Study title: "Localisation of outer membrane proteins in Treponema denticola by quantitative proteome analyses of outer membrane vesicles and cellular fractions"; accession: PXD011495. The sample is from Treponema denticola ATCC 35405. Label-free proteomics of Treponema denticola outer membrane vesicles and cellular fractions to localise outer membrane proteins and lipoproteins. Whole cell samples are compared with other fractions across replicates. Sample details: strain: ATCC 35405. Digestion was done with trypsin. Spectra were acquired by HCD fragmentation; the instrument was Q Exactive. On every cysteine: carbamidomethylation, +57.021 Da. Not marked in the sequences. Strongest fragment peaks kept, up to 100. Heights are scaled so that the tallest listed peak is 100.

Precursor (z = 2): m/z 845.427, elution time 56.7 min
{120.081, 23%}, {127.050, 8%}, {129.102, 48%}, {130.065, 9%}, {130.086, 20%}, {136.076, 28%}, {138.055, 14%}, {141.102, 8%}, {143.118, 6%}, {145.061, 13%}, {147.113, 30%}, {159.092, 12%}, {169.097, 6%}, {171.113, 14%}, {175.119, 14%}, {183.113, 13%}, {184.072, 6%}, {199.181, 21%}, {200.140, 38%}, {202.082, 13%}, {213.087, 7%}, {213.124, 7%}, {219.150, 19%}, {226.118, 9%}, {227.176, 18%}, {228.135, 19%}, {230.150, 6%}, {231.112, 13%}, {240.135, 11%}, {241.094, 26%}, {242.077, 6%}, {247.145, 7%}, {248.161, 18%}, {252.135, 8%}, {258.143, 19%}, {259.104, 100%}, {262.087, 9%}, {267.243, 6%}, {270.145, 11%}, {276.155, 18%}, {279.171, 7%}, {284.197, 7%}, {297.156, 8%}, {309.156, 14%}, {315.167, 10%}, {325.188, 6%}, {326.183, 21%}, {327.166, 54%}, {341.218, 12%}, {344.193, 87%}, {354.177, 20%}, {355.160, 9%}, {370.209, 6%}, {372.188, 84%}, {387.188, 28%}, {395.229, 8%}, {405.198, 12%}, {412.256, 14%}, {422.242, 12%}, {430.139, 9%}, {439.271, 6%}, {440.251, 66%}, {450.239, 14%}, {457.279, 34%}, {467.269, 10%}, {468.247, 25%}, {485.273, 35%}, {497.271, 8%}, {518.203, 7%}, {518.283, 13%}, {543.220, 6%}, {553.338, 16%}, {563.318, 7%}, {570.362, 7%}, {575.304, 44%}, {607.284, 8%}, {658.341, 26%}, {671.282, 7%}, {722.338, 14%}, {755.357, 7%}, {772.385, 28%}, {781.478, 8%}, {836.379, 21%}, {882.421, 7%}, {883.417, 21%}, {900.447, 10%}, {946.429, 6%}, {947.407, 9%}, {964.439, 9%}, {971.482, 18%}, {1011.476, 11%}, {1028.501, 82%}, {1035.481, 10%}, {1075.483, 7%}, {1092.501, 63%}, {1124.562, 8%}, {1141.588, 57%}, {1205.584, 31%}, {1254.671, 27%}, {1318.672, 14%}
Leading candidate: GSNILLGAQNM[Oxidation]GLEEK - near certain, 99%
PTMs: oxidation on M11
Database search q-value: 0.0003
Peak labels: 127.050 b2-H2O | 129.102 y1-H2O | 130.086 y1-NH3 | 145.061 b2 | 147.113 y1 | 231.112 a3 | 241.094 b3-H2O | 242.077 b3-NH3 | 258.143 y2-H2O | 259.104 b3 | 276.155 y2 | 284.197 LLG internal | 297.156 SNI-H2O internal | 315.167 SNI internal | 341.218 NIL internal | 344.193 a4 | 354.177 b4-H2O | 355.160 b4-NH3 | 370.209 LGAQ internal | 372.188 b4 | 387.188 y3-H2O | 405.198 y3 | 457.279 a5 | 468.247 b5-NH3 | 485.273 b5 | 518.283 y4 | 575.304 y5 | 658.341 y6-CH4SO | 722.338 y6 | 772.385 y7-CH4SO | 836.379 y7 | 900.447 y8-CH4SO | 946.429 y8-H2O | 947.407 y8-NH3 | 964.439 y8 | 971.482 y9-CH4SO | 1028.501 y10-CH4SO | 1035.481 y9 | 1075.483 y10-NH3 | 1092.501 y10 | 1141.588 y11-CH4SO | 1205.584 y11 | 1254.671 y12-CH4SO | 1318.672 y12